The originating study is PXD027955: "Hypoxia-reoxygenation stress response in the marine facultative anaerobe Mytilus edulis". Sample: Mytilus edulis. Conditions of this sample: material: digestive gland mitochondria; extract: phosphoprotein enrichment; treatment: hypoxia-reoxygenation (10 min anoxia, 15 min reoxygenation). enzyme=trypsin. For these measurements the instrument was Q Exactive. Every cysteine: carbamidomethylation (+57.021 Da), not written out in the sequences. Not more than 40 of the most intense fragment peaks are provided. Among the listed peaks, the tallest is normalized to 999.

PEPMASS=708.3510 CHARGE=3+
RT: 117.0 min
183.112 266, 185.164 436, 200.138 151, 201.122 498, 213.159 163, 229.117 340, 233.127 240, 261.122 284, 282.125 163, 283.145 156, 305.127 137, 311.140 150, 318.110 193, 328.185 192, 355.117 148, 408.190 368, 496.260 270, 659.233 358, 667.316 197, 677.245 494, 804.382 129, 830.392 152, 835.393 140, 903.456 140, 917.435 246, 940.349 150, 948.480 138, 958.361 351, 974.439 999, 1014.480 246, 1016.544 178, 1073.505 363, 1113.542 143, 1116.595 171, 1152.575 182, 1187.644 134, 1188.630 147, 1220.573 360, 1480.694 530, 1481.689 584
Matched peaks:
496.260,y4
667.316,y6 +GN
830.392,y7 +Y
974.439,y9 +GS
1073.505,y10 +V
1220.573,y11 +F
1480.694,y13 +PY
213.159,b2 +VL
328.185,b3 +D
903.456,b8
185.164,a2
318.110,DAM internal
408.190,PYF internal
1481.689,y13 isotope
Candidates:
  VLDAMLPYFVGSYGNPHSR | almost certain
Modified residues: none
Elemental formula: C97H143N25O27S
Monoisotopic mass: 2122.0306 Da
Error: +0.3 ppm
Bonds covered: 9 of 18
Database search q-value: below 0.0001
Protein match: cysteine desulfurase (MEDL_41806, A0A8S3T4Y5)
Taxon: Mytilus edulis
Neutral mass: 2122.031 Da
Order taken from the database: V1-L2, A4-L6, P7-Y8, G11-S12, G14-N15, P16-R19